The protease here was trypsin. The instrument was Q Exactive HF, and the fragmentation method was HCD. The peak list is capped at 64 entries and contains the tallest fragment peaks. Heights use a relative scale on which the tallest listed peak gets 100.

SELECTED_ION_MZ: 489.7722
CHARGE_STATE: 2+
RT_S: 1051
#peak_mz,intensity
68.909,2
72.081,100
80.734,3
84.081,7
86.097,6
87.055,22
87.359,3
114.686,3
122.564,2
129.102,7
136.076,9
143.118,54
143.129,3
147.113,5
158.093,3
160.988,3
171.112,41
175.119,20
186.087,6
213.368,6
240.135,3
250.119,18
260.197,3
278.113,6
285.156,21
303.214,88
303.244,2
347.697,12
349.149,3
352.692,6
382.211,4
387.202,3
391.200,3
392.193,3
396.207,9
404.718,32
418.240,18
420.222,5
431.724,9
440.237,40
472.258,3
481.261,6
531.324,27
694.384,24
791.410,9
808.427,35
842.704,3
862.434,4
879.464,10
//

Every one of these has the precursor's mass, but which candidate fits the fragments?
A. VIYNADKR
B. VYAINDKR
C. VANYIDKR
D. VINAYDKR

C, namely VANYIDKR.

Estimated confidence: firm
Explained peaks: y1 +R at 175.119; y2 +K at 303.214; y3 +D at 418.240; y4 +I at 531.324; y5 +Y at 694.384; y5(2+) at 347.697; y6 +N at 808.427; y6(2+) at 404.718; y7 +A at 879.464; y7(2+) at 440.237; b2 +VA at 171.112; b3 +N at 285.156; y1-NH3 at 158.093; y6-NH3 at 791.410; y6-NH3(2+) at 396.207; y7-NH3 at 862.434; y7-NH3(2+) at 431.724; a2 at 143.118; precursor-NH3(2+) at 481.261; int(AN) at 186.087; int(NY-CO) at 250.119; int(NY) at 278.113; int(ANY) at 349.149; int(NYI) at 391.200; immonium V at 72.081; immonium K-NH3 at 84.081; immonium L/I at 86.097; immonium N at 87.055; immonium Y at 136.076